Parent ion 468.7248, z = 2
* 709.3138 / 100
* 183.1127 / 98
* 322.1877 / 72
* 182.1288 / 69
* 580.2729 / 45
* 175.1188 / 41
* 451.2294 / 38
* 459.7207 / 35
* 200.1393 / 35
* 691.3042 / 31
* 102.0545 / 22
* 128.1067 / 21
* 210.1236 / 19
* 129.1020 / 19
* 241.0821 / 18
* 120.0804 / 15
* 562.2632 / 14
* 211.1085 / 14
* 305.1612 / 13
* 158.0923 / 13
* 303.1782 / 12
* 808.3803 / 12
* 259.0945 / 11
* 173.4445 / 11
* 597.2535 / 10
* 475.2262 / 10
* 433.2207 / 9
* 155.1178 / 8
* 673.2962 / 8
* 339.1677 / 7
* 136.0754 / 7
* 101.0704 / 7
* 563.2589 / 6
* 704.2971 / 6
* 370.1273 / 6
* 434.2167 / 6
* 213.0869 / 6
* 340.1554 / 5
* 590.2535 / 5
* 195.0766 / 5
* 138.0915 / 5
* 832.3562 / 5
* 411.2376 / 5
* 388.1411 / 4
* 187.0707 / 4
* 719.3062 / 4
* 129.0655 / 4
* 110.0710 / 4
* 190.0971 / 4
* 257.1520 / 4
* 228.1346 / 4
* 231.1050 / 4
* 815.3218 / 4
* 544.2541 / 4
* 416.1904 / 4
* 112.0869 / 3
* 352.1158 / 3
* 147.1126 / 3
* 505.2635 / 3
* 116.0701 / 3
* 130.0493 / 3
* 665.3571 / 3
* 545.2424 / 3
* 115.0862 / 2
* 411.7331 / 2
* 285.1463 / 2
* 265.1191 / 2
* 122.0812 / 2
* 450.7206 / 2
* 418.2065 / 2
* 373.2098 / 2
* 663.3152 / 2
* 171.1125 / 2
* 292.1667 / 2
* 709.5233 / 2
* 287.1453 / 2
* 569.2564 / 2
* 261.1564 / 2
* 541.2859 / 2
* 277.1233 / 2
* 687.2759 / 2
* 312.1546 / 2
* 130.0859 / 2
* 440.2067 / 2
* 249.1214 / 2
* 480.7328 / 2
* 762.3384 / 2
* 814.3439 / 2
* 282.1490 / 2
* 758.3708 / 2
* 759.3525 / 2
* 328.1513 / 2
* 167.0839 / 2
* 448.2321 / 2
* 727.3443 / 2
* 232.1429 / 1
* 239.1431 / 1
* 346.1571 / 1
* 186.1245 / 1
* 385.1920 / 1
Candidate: QVEEEFR
Match confidence: 0.99
Alternative assignments: nothing close
Chemical formula: C40H61N11O15 | Precursor mass error: +0.2 ppm | Explained intensity: 57% | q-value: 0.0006 | Source protein: 4-hydroxy-3-methylbut-2-en-1-yl diphosphate synthase (flavodoxin) (ispG, Q8RG40) | Position in protein: 279-285 | Organism: Fusobacterium nucleatum | Residues whose order the peaks leave open: none
Peaks accounted for: y1+ (175.1188), y2+ (322.1877), y3+ (451.2294), y4+ (580.2729), y5+ (709.3138), y6+ (808.3803), b2+ (228.1346), y1-NH3+ (158.0923), y2-NH3+ (305.1612), y3-H2O+ (433.2207), y4-H2O+ (562.2632), y5-H2O+ (691.3042), y5-H2O++ (346.1571), b2-H2O+ (210.1236), b2-NH3+ (211.1085), b3-H2O+ (339.1677), b5-H2O+ (597.2535), a1+ (101.0704), a2+ (200.1393), parent-H2O++ (459.7207), int EE-H2O (241.0821), int EE (259.0945), imm(E) (102.0545), imm(R-NH3) (112.0869), imm(F) (120.0804)

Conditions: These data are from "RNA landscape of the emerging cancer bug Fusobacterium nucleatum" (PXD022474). Species: Fusobacterium nucleatum subsp. nucleatum ATCC 23726. The sample: strain: ATCC 23726. The digestion used trypsin. MS instrument: Orbitrap Fusion | fragmentation: HCD.